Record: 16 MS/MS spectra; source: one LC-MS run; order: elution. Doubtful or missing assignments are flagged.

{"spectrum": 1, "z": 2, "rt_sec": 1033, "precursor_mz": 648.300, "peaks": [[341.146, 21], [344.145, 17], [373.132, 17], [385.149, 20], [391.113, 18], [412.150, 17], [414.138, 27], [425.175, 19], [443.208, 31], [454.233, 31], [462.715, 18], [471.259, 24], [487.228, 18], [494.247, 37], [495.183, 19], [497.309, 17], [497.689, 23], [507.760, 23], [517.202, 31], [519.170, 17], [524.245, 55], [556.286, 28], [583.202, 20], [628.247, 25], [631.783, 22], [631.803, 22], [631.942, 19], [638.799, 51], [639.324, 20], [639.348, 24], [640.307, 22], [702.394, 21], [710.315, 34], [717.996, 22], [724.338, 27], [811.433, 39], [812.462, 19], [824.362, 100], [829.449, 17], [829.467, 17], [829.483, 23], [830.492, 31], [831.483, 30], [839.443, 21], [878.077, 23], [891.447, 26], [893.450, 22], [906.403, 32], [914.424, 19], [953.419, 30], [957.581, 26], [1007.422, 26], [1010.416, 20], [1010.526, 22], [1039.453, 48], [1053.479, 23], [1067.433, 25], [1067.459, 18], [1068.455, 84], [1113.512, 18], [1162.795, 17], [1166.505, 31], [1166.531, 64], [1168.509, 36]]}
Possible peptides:
1. KVNENWYEGR via the M+1 peak: 35%
2. KVN(+0.98)ENWYEGR: 5%
3. something else: 60%
Assignments (first sequence): 454.233 (b4-NH3); 471.259 (b4); 524.245 (y4); 638.799 (precursor-H2O^2+); 710.315 (y5); 824.362 (y6); 953.419 (y7); 1067.459 (y8); 1068.455 (y8 13C); 1166.531 (y9)

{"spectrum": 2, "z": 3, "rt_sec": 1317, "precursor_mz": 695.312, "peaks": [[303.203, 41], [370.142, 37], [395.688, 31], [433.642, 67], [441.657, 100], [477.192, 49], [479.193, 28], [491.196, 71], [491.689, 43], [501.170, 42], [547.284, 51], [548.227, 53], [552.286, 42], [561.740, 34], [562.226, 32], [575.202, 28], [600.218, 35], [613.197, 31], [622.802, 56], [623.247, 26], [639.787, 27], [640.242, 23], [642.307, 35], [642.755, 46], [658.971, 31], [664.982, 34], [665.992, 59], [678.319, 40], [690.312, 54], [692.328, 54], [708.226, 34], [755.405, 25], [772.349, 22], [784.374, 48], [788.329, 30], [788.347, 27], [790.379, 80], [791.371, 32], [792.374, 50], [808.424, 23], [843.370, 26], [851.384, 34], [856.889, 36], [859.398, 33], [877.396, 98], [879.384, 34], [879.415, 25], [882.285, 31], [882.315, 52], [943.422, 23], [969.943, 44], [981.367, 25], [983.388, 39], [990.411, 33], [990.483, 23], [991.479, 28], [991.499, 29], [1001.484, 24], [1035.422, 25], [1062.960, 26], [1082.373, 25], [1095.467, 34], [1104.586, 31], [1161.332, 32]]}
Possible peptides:
1. (+26.02)-C(+57.02)GQEEHDVLLSNEEDRK: 30%
2. something else: 70%
Assignments: 395.688 (y6^2+); 441.657 (b7^2+); 491.196 (b8^2+); 501.170 (b4); 547.284 (y4); 552.286 (y9^2+); 613.197 (b5-NH3); 772.349 (y6-H2O); 790.379 (y6); 792.374 (y13^2+); 859.398 (y7-H2O); 877.396 (y7); 882.315 (b7); 981.367 (b8); 990.483 (y8); 991.479 (y8 13C)

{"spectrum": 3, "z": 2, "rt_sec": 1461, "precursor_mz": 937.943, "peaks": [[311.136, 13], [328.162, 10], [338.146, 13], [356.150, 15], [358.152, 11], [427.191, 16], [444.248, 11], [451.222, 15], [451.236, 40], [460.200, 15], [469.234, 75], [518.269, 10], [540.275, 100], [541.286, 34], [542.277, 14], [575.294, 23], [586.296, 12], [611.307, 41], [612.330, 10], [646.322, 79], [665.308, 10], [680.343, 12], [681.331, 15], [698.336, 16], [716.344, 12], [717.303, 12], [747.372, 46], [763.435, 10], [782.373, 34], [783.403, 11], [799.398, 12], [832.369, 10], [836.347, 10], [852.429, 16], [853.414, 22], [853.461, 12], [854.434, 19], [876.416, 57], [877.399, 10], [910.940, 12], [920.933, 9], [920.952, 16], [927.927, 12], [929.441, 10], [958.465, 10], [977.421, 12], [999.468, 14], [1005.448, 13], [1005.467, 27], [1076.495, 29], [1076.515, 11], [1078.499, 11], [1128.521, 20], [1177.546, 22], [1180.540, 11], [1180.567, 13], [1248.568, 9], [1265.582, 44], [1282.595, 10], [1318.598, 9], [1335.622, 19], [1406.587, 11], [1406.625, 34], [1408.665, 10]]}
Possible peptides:
1. (+26.02)-AGNSLAASTAEETAGSAQGR: 90%
Modifications: an acetaldehyde adduct on the N-terminus | Bonds covered: 12 of 19 | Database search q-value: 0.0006 | Protein match: Laminin subunit beta-2 (LAMB2, P55268) | Organism: Homo sapiens
Assignments: 328.162 (a4); 338.146 (b4-H2O); 356.150 (b4); 451.236 (b5-H2O); 469.234 (b5); 518.269 (y5); 540.275 (b6); 575.294 (y6); 611.307 (b7); 646.322 (y7); 680.343 (b8-H2O); 681.331 (b8-NH3); 698.336 (b8); 747.372 (y8); 782.373 (b9-NH3); 799.398 (b9); 852.429 (b10-H2O); 853.414 (b10-NH3); 876.416 (y9); 929.441 (precursor-NH3^2+); 999.468 (b11); 1005.467 (y10); 1076.495 (y11); 1128.521 (b12); 1177.546 (y12); 1282.595 (b14-H2O); 1318.598 (y14-NH3); 1335.622 (y14); 1406.625 (y15)

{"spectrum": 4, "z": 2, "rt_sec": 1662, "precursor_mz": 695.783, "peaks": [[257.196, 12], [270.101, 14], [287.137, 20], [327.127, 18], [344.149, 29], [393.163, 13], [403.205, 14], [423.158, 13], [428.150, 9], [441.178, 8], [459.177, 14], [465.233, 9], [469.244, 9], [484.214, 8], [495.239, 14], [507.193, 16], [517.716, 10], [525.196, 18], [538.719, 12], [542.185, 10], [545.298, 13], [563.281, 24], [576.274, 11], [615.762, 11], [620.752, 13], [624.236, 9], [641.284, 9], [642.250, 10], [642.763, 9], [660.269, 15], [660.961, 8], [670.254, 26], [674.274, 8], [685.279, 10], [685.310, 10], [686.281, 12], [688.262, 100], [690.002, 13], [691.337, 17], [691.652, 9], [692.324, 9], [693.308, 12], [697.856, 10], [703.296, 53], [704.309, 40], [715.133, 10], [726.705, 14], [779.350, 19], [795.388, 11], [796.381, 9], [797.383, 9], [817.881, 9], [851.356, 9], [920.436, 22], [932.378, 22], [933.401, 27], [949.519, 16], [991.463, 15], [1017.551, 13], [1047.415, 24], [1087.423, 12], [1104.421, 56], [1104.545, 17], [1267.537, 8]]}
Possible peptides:
1. GAHGDSYPFDGPGN: 90%
Modifications: none | Bonds covered: 6 of 13 | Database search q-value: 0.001 | Protein match: Matrilysin (MMP7, P09237) | Organism: Homo sapiens | Cleavage: one end was not made by the enzyme
Assignments: 270.101 (y3-NH3); 287.137 (y3); 327.127 (y4-NH3); 344.149 (y4); 393.163 (b8^2+); 441.178 (y5-H2O); 459.177 (y5); 507.193 (b6-H2O); 525.196 (b6); 620.752 (b13-H2O^2+); 660.269 (a7); 670.254 (b7-H2O); 685.279 (y7-H2O); 686.281 (y7-NH3); 688.262 (b7); 703.296 (y7); 932.378 (b9); 1047.415 (b10); 1104.421 (b11)

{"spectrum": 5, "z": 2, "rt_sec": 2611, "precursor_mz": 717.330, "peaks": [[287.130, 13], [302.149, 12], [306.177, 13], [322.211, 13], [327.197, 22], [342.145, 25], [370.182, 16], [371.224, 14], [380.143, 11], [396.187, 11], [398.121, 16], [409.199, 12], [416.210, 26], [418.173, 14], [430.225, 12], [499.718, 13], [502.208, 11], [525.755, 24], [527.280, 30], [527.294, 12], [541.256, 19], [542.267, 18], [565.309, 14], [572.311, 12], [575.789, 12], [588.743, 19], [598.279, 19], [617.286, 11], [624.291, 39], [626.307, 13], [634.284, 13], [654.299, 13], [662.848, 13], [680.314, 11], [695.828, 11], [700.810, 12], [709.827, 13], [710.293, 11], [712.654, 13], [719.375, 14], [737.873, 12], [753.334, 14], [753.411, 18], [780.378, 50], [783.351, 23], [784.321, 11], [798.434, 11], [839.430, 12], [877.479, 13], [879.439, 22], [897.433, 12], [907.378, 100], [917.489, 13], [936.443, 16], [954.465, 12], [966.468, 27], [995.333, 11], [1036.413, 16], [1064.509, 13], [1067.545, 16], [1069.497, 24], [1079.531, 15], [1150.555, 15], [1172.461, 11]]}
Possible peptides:
1. ALNVEPDGTGLTC(+57.02)S: 80%
2. something else: 20%
Assignments: 527.280 (b5); 897.433 (b9); 907.378 (y9); 936.443 (b10-H2O); 954.465 (b10); 1036.413 (y10); 1067.545 (b11); 1150.555 (b12-H2O)

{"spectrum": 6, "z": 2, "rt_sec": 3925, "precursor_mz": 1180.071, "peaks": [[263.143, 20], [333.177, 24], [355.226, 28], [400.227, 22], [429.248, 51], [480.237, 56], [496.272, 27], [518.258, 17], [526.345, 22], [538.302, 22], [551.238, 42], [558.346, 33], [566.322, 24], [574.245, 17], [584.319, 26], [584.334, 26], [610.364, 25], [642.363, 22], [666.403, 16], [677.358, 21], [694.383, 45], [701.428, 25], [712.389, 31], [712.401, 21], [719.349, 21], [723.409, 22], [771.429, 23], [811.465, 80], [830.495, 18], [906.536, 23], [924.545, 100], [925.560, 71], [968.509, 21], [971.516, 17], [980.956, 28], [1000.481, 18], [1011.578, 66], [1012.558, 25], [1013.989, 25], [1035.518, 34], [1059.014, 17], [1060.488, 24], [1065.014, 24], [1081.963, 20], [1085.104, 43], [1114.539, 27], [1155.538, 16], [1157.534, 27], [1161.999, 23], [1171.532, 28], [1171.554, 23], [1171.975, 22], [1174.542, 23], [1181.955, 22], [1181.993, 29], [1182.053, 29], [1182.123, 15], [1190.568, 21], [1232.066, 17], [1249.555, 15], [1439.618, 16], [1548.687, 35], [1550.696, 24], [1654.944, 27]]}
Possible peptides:
1. GTLQLAGAVISPSDEDSHTFTVN: 85%
2. something else: 15%
Modifications: none | Bonds covered: 8 of 22 | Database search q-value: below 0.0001 | Protein match: Oxysterol-binding protein-related protein 11 (OSBPL11, Q9BXB4) | Organism: Homo sapiens | Cleavage: one end was not made by the enzyme
Assignments: 333.177 (y3); 400.227 (b4); 480.237 (y4); 496.272 (b5-NH3); 566.322 (b6-H2O); 584.334 (b6); 694.383 (b8-H2O); 712.401 (b8); 811.465 (b9); 906.536 (b10-H2O); 924.545 (b10); 1011.578 (b11); 1013.989 (b20^2+); 1171.554 (precursor-NH3^2+); 1548.687 (y14)

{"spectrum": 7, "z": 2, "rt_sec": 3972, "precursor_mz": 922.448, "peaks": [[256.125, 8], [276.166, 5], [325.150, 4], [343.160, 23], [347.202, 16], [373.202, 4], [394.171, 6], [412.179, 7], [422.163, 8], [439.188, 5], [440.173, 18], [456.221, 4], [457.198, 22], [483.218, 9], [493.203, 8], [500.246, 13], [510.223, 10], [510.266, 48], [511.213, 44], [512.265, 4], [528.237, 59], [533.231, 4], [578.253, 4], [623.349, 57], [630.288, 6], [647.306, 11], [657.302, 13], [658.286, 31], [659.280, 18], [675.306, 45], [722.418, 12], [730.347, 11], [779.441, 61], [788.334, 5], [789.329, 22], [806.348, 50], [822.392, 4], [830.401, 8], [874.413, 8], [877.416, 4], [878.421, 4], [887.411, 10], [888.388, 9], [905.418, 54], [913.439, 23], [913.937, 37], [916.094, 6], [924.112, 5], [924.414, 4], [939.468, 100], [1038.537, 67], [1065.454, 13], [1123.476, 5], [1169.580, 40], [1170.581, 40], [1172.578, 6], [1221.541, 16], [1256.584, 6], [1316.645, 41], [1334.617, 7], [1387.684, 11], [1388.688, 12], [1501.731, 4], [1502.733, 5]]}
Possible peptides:
1. PSASNAFMVC(+57.02)GVLYATR: 99%
Modifications: carbamidomethylation on C10 | Bonds covered: 14 of 16 | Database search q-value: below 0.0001 | Protein match: Olfactomedin-4 (OLFM4, Q6UX06) | Organism: Homo sapiens
Assignments: 256.125 (b3); 276.166 (y2); 325.150 (b4-H2O); 343.160 (b4); 347.202 (y3); 439.188 (b5-H2O); 440.173 (b5-NH3); 457.198 (b5); 500.246 (a6); 510.223 (b6-H2O); 510.266 (y4); 511.213 (b6-NH3); 528.237 (b6); 623.349 (y5); 657.302 (b7-H2O); 658.286 (b7-NH3); 675.306 (b7); 722.418 (y6); 779.441 (y7); 788.334 (b8-H2O); 789.329 (b8-NH3); 806.348 (b8); 830.401 (y15^2+); 877.416 (a9); 878.421 (a9 13C); 887.411 (b9-H2O); 888.388 (b9-NH3); 905.418 (b9); 913.439 (precursor-H2O^2+); 913.937 (precursor-NH3^2+); 939.468 (y8); 1038.537 (y9); 1065.454 (b10); 1169.580 (y10); 1170.581 (y10 13C); 1221.541 (b12); 1316.645 (y11); 1334.617 (b13); 1387.684 (y12); 1388.688 (y12 13C); 1501.731 (y13); 1502.733 (y13 13C)

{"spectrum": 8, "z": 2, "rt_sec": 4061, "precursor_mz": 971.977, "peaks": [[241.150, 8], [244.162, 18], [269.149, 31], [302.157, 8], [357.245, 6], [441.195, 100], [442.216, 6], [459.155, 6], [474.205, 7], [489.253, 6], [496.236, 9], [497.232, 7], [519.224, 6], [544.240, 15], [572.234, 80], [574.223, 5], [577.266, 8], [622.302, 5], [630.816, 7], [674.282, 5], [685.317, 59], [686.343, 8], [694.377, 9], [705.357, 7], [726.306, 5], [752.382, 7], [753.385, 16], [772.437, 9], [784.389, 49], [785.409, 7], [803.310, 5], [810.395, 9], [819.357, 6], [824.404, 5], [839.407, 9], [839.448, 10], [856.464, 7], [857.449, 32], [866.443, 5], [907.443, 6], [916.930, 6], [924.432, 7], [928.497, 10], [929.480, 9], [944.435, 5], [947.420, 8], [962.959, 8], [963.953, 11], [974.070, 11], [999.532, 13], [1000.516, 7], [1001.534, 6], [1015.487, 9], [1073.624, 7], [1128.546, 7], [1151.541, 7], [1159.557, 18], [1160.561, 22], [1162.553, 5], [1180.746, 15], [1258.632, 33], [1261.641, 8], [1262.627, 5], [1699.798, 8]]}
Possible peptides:
1. (+26.02)-IEGDMIVC(+57.02)AAYAHELPK: 90%
Modifications: an acetaldehyde adduct on the N-terminus and carbamidomethylation on C8 | Bonds covered: 11 of 16 | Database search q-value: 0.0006 | Protein match: Large ribosomal subunit protein uL18 (RPL5, P46777) | Organism: Homo sapiens
Assignments: 241.150 (a2); 244.162 (y2); 269.149 (b2); 357.245 (y3); 441.195 (b4); 544.240 (a5); 572.234 (b5); 685.317 (b6); 694.377 (y6); 784.389 (b7); 839.448 (y7-H2O); 857.449 (y7); 928.497 (y8); 944.435 (b8); 962.959 (precursor-H2O^2+); 999.532 (y9); 1159.557 (y10); 1160.561 (y10 13C); 1258.632 (y11); 1699.798 (b15)

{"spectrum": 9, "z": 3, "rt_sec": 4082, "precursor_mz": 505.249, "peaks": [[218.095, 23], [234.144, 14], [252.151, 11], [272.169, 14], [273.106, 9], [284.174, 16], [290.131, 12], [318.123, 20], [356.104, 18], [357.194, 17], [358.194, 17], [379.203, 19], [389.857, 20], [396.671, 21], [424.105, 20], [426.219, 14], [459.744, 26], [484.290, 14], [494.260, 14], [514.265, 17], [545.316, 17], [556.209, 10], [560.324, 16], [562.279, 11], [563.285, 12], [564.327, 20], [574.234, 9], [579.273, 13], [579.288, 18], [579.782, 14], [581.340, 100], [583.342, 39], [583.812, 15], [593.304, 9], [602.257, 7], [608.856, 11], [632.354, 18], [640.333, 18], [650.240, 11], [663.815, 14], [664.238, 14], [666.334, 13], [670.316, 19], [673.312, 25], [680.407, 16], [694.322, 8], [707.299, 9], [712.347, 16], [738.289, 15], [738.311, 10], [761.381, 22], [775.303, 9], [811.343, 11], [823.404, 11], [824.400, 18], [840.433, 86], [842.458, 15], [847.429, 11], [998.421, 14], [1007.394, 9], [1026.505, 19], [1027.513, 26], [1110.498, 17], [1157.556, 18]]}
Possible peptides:
1. GIWMWC(+57.02)VPHLSK: 99%
Modifications: carbamidomethylation on C6 | Bonds covered: 7 of 11 | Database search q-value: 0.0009 | Protein match: Guanylate-binding protein 4 (GBP4, Q96PP9) | Organism: Homo sapiens
Assignments: 234.144 (y2); 357.194 (b3); 484.290 (y4); 579.288 (y9^2+); 581.340 (y5); 663.815 (y10-NH3^2+); 664.238 (WMWC(+57.02) internal); 680.407 (y6); 823.404 (y7-NH3); 840.433 (y7); 1026.505 (y8); 1157.556 (y9)

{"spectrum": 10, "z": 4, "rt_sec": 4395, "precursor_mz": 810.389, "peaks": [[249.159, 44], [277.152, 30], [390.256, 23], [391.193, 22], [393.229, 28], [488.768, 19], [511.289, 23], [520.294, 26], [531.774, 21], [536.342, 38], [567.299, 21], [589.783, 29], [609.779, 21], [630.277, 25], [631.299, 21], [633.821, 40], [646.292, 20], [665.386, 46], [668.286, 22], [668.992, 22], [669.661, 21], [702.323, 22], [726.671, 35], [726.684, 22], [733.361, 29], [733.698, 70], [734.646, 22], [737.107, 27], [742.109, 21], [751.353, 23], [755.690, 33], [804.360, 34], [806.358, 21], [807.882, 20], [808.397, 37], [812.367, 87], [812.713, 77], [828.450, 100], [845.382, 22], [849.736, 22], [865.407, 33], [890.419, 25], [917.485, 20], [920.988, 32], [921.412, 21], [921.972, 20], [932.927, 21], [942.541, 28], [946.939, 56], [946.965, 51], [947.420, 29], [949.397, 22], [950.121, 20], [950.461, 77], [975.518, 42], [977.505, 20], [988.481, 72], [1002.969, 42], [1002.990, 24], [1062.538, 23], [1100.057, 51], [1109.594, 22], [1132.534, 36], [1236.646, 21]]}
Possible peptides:
1. YLNPSSGQWGQHHVSVGGLGDSFYEYLLK: 90%
Modifications: none | Bonds covered: 9 of 28 | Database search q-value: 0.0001 | Protein match: Mannosyl-oligosaccharide 1,2-alpha-mannosidase IA (MAN1A1, P33908) | Organism: Homo sapiens | Cleavage: one end was not made by the enzyme
Assignments: 249.159 (a2); 277.152 (b2); 391.193 (b3); 531.774 (y8^2+); 536.342 (y4); 631.299 (b18^3+); 665.386 (y5); 668.992 (b19^3+); 828.450 (y6); 950.121 (y26^3+); 975.518 (y7); 1002.990 (b19^2+); 1062.538 (y8); 1132.534 (b22^2+)

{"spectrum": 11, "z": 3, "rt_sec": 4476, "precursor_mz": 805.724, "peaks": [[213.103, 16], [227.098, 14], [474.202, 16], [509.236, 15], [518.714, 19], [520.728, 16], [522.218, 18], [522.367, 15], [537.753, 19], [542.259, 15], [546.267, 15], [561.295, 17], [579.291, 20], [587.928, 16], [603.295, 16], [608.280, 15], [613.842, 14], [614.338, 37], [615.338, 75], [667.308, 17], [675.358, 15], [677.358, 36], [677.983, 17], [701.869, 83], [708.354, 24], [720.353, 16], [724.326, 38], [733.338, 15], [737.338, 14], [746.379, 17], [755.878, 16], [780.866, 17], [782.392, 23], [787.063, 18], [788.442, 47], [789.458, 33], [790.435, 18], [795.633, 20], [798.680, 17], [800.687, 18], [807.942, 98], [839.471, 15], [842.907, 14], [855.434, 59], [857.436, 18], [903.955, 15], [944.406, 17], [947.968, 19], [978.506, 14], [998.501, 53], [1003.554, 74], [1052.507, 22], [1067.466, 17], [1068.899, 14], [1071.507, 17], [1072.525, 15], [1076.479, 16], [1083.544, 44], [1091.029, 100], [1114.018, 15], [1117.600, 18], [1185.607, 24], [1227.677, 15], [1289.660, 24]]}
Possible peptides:
1. AYGETSPHTFQLDLFFNNVSK: 90%
Modifications: none | Bonds covered: 8 of 20 | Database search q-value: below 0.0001 | Protein match: Protein virilizer homolog (VIRMA, Q69YN4) | Organism: Homo sapiens
Assignments: 522.218 (b5); 561.295 (y5); 724.326 (b13^2+); 780.866 (b14^2+); 855.434 (y7); 903.955 (y15^2+); 944.406 (b9); 1083.544 (y9); 1091.029 (y19^2+)

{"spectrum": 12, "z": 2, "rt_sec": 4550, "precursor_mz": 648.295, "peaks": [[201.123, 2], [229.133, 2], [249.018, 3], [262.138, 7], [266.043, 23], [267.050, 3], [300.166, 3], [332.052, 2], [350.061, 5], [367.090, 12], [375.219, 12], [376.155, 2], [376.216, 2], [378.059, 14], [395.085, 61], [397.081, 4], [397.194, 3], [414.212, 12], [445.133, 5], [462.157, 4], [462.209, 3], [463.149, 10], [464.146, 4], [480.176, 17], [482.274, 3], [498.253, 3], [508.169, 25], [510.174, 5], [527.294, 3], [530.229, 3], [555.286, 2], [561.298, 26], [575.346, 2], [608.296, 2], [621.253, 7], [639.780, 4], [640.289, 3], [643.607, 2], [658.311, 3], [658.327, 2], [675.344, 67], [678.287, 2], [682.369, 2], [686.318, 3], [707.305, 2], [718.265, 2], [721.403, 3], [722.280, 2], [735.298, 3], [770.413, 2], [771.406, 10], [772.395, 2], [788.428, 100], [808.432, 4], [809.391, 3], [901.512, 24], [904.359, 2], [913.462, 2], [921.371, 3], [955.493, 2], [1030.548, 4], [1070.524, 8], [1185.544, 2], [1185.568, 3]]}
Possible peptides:
1. C(+47.98)NEIINWLDK: 85%
2. something else: 15%
Modifications: trioxidation on C1 | Bonds covered: 7 of 9 | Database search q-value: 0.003 | Protein match: Heat shock cognate 71 kDa protein (HSPA8, P11142) | Organism: Homo sapiens
Assignments: 249.018 (b2-NH3); 262.138 (y2); 266.043 (b2); 367.090 (a3); 375.219 (y3); 378.059 (b3-NH3); 395.085 (b3); 414.212 (INW internal); 480.176 (a4); 508.169 (b4); 527.294 (IINW internal); 561.298 (y4); 621.253 (b5); 639.780 (precursor-NH3^2+); 658.311 (y5-NH3); 675.344 (y5); 718.265 (b6-NH3); 735.298 (b6); 770.413 (y6-H2O); 771.406 (y6-NH3); 788.428 (y6); 901.512 (y7); 904.359 (b7-NH3); 921.371 (b7); 1030.548 (y8)

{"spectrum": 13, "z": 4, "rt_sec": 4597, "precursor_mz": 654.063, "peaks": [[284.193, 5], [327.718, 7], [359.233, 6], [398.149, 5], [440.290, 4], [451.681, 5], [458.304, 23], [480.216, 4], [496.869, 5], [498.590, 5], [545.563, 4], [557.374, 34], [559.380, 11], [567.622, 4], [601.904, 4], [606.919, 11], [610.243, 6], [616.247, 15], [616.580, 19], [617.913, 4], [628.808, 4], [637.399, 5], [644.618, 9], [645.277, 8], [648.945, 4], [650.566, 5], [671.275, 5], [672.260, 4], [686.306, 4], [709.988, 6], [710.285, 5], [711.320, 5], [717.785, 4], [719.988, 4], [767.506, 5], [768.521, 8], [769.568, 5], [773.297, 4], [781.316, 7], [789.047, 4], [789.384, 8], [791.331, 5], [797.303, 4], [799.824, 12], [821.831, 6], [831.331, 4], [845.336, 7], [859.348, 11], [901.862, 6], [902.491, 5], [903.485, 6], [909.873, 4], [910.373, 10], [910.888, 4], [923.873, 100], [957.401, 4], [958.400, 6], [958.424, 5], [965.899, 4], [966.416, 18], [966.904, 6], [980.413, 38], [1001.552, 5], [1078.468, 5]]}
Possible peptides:
1. TFSHELSDFGLESTAGEIPVVAIR plus a calcium ion in place of two protons (+37.947 Da), site not determined: 40%
2. something else: 60%
Assignments: 284.193 (VAI internal); 327.718 (y6^2+); 359.233 (y3); 458.304 (y4); 557.374 (y5); 637.399 (y6-NH3); 767.506 (y7); 789.047 (y22^3+); 789.384 (y22^3+ 13C); 821.831 (b15-H2O^2+); 859.348 (b16^2+); 923.873 (b17^2+); 980.413 (b18^2+); 1078.468 (b20^2+)

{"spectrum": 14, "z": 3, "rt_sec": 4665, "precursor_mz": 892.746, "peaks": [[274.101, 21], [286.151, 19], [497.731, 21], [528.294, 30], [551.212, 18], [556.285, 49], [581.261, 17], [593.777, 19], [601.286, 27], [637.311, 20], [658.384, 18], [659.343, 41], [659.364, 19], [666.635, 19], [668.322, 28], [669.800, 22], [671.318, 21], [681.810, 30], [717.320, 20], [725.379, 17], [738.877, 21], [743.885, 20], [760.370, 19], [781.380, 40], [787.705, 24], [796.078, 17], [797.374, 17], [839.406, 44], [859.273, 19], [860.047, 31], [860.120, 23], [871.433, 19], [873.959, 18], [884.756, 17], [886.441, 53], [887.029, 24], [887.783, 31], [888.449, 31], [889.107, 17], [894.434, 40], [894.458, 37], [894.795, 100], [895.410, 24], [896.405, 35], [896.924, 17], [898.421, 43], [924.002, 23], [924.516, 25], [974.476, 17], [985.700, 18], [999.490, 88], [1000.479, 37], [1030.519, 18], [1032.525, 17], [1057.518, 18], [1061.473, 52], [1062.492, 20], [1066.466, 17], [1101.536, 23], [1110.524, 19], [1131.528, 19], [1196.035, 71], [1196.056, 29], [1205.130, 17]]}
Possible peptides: no reliable match

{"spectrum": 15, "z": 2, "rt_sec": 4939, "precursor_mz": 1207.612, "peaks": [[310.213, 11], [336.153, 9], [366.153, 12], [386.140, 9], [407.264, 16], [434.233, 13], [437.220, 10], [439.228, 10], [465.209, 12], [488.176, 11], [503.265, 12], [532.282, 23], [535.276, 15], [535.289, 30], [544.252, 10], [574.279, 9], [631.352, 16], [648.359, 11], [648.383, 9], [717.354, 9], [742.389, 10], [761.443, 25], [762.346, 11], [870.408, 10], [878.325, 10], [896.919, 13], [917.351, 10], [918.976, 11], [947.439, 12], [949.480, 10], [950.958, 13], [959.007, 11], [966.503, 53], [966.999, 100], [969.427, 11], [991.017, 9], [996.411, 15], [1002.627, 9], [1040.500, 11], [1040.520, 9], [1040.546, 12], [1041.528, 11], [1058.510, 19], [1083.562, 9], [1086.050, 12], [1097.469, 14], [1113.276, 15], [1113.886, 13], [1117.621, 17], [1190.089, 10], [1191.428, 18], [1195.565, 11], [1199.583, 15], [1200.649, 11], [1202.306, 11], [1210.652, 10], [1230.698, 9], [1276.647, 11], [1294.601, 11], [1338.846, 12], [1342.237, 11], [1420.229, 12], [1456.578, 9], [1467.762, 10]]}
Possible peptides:
1. TFSFPC(+57.02)QQTSLDAGILITWTK: 99%
Modifications: carbamidomethylation on C6 | Bonds covered: 11 of 20 | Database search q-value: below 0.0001 | Protein match: Hexokinase-1 (HK1, P19367) | Organism: Homo sapiens | Cleavage: one end was not made by the enzyme
Assignments: 336.153 (b3); 434.233 (y3); 465.209 (b4-H2O); 535.289 (y4); 631.352 (y5-NH3); 648.383 (y5); 761.443 (y6); 966.503 (y17^2+); 966.999 (y17^2+ 13C); 996.411 (b8); 1083.562 (y19^2+); 1097.469 (b9); 1117.621 (y10); 1230.698 (y11)

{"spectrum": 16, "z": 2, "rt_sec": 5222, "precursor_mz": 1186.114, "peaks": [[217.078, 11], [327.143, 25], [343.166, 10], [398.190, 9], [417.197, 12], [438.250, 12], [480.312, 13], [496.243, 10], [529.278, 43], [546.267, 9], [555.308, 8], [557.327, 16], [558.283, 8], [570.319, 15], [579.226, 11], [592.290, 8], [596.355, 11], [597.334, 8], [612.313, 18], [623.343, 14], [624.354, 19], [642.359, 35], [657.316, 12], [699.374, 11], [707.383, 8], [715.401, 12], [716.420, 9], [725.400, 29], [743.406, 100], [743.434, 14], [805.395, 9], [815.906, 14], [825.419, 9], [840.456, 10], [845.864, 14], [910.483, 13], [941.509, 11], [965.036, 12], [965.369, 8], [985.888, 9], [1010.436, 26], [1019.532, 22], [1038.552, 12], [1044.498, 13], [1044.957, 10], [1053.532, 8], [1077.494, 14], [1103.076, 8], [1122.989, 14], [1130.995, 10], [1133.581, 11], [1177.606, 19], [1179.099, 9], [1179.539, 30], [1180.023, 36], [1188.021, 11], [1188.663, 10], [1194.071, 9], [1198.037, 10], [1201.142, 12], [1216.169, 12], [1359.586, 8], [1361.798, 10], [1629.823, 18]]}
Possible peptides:
1. AGWTIITPPTPIIPDDHPLWM: 65%
2. something else: 35%
Assignments: 529.278 (b5); 546.267 (y4); 624.354 (b6-H2O); 642.359 (b6); 725.400 (b7-H2O); 743.406 (b7); 840.456 (b8); 1010.436 (y8); 1038.552 (b10); 1177.606 (precursor-NH3^2+); 1361.798 (b13)

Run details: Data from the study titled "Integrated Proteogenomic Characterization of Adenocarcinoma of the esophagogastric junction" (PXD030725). Source organism: Homo sapiens. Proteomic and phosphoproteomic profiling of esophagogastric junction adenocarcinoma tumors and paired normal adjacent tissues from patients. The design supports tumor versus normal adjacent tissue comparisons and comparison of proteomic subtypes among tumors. Recorded for this sample: material: esophagogastric junction tissue. Protease: trypsin. The measurements were made on autoflex.